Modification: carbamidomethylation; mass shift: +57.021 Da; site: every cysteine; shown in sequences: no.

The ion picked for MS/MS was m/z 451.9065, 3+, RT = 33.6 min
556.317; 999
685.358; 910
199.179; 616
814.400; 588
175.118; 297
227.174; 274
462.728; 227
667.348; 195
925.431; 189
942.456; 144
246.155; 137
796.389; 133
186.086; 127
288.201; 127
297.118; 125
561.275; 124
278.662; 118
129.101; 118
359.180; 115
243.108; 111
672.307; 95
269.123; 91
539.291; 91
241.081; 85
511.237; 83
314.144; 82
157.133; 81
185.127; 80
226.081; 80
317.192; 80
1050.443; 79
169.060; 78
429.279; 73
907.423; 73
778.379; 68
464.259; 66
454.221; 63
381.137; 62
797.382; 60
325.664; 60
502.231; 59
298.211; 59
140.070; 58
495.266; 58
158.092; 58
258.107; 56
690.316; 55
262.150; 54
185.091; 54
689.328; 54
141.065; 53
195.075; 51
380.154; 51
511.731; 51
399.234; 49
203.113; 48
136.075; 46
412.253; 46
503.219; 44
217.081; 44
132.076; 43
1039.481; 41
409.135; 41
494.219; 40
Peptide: LLANQEEGT[Dehydrated]QIR, probability 0.90
Matched intensity: 69% | Bonds covered: 8 of 11 | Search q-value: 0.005 | Observed mass: 1352.698 Da
Identified fragments: 175.118: y1, 288.201: y2, 556.317: y5, 278.662: y5++, 685.358: y6, 814.400: y7, 942.456: y8, 227.174: b2, 298.211: b3, 412.253: b4, 158.092: y1-NH3, 399.234: y3-NH3, 539.291: y5-NH3, 667.348: y6-H2O, 796.389: y7-H2O, 925.431: y8-NH3, 462.728: y8-H2O++, 1039.481: y9-NH3, 199.179: a2, 141.065: int GT[Dehydrated], 157.133: int LA-CO, 185.127: int LA, 186.086: int AN, 243.108: int NQ, 258.107: int QE, 269.123: int GT[Dehydrated]Q, 314.144: int ANQ

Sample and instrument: The digest was prepared with trypsin. Instrument: Orbitrap Fusion Lumos (fragmentation by HCD).